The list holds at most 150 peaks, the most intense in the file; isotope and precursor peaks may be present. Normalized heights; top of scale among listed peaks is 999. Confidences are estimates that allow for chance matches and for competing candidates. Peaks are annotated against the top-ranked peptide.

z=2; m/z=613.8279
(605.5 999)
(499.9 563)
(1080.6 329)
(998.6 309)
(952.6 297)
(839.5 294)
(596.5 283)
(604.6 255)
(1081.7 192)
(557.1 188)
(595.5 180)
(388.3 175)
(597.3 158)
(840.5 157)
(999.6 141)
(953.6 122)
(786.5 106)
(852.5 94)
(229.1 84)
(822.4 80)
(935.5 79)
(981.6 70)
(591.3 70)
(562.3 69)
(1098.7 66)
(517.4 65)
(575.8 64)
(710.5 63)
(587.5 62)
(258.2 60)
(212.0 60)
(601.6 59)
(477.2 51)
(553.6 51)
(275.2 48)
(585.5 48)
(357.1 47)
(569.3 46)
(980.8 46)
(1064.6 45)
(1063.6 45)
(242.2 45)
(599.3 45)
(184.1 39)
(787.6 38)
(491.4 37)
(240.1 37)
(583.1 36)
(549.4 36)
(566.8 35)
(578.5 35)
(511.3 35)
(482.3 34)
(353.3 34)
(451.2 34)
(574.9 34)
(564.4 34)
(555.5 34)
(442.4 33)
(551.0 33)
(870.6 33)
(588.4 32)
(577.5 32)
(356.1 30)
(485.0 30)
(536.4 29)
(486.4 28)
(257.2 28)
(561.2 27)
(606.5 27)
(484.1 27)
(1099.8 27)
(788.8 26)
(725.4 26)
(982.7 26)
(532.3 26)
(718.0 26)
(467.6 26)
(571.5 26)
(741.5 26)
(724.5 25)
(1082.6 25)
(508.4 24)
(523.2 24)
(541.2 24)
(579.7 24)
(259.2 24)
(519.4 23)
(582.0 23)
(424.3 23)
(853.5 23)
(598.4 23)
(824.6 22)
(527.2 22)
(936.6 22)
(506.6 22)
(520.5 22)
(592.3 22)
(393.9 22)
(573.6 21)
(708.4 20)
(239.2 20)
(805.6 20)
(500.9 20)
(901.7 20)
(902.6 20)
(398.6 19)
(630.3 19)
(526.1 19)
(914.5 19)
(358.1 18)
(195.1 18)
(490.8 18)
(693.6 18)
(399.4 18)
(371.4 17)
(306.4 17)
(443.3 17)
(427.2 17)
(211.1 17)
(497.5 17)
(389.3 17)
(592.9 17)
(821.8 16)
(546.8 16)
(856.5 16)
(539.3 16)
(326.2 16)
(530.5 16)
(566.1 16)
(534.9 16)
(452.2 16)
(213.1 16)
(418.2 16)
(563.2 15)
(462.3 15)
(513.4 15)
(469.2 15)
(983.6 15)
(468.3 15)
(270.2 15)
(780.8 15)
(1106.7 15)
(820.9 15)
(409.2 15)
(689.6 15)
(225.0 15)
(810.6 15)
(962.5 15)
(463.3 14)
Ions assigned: 275.2 y(2) +QK | 388.3 y(3) +L | 517.4 y(4) +E | 786.5 y(6) +RI | 998.6 y(8) +PD | 499.9 y(8)++ | 557.1 y(9)++ +N | 229.1 b(2) +NN | 597.3 b(5) +PDR | 710.5 b(6) +I | 839.5 b(7) +E | 952.6 b(8) +L | 1080.6 b(9) +Q | 257.2 y(2)-H2O | 258.2 y(2)-NH3 | 981.6 y(8)-NH3 | 212.0 b(2)-NH3 | 424.3 b(4)-NH3 | 822.4 b(7)-NH3 | 935.5 b(8)-NH3 | 1063.6 b(9)-NH3 | 604.6 precursor-H2O++ | 389.3 y(3) isotope | 598.4 b(5) isotope | 787.6 y(6) isotope | 840.5 b(7) isotope | 936.6 b(8)-NH3 isotope | 953.6 b(8) isotope | 982.7 y(8)-NH3 isotope | 999.6 y(8) isotope | 1081.7 b(9) isotope
Likeliest peptide: NNPDRIELQK (0.99)
Elemental formula: C51H87N17O18 | Precursor mass error: -0.2 ppm | Intensity explained: 47% | Backbone bonds with an ion: 8 of 9 | Protein's organism: Clostridioides difficile | Order not fixed by the main ion series: P3-D4

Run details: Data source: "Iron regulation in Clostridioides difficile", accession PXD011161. This one is from Clostridioides difficile 050-P50-2011. Experimental condition: material: cells (cytoplasmic proteome); genotype: wild type; treatment: low iron; dose: 0.2 µM iron; time: exponential growth phase; medium: Clostridium difficile minimal medium (CDMM). The protease here was trypsin. For these measurements the instrument was LTQ Orbitrap Elite and fragmentation was done by CID. Expect fragment mass errors of up to 0.5 m/z.